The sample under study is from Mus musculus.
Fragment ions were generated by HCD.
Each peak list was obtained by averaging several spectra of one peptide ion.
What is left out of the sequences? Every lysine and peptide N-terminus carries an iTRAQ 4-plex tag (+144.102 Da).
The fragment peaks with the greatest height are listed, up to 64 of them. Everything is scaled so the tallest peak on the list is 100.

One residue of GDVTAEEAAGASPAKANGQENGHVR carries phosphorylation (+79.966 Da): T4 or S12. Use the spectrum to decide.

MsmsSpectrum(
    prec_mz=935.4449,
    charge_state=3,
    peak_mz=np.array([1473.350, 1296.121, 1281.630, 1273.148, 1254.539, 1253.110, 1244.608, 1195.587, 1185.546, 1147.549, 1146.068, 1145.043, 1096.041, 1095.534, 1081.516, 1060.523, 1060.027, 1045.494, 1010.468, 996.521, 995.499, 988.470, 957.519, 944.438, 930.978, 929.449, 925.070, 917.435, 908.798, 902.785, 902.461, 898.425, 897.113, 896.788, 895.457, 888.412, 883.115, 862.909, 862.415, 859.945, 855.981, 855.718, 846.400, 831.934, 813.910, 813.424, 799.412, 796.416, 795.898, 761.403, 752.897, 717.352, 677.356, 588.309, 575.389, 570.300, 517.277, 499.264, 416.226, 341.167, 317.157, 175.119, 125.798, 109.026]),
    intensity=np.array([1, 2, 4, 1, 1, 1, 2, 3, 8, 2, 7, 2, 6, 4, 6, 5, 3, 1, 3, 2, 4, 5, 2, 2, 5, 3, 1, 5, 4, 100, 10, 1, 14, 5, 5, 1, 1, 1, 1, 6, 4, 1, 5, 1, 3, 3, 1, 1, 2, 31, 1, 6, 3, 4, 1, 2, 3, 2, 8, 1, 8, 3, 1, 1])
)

Site: S12. Peptide: GDVTAEEAAGAS[+79.9663]PAKANGQENGHVR. The ions b6 at 717.352, b7 at 846.400 and b8 at 917.435 fit S12 and not T4.

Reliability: near certain
Matched peaks: 175.119 y1, 317.157 b2, 416.226 b3, 499.264 b4-18, 517.277 b4, 570.300 b5-18, 588.309 b5, 677.356 y11^2, 717.352 b6, 752.897 y13-17^2, 761.403 y13^2, 813.424 b15-98^2, 846.400 b7, 859.945 y16-98^2, 862.415 b15^2, 862.909 b15^2 iso1, 895.457 y17-98^2, 902.785 precursor-98^3, 917.435 b8, 929.449 precursor-18^3, 930.978 y18-98^2, 944.438 y17^2, 988.470 b9, 995.499 y19-98^2, 1010.468 y9, 1045.494 b10, 1060.027 y20-98^2, 1060.523 y20-98^2 iso1, 1081.516 y10, 1095.534 y21-98^2, 1096.041 y21-98^2 iso1, 1146.068 y22-98^2, 1185.546 b12-98, 1195.587 y23-98^2, 1244.608 y23^2, 1253.110 y24-98^2